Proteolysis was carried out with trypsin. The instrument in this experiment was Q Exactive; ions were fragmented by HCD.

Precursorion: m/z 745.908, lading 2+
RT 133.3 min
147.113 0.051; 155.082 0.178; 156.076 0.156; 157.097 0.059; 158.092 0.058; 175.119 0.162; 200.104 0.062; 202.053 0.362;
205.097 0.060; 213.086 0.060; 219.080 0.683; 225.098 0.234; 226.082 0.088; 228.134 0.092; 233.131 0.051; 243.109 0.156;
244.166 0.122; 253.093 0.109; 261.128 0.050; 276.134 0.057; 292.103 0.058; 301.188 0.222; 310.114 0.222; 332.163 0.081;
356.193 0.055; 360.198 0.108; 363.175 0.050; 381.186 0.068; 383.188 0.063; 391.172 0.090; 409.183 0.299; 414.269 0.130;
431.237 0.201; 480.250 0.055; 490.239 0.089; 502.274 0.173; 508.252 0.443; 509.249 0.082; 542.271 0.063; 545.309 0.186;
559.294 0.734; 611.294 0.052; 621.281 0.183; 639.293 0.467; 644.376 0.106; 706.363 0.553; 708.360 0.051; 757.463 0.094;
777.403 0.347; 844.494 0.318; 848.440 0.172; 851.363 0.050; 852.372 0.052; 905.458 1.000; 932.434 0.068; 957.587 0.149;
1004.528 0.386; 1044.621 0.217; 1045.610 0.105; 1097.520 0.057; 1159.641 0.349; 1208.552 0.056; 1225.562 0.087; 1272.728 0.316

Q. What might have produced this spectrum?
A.
1. AM(ox)LDSLSLVMLGPK, very likely, 90%

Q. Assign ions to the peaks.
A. y1 at 147.113; b2-64 at 155.082; b2 at 219.080; y2 at 244.166; y3 at 301.188; b3 at 332.163; y4 at 414.269; y5 at 545.309; y6 at 644.376; y7 at 757.463; y8 at 844.494; y9 at 957.587; y10 at 1044.621; y11 at 1159.641; y12 at 1272.728

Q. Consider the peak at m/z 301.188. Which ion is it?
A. The peak at m/z 301.188 comes from y3, that is, the last 3 residues (GPK), charge 1+.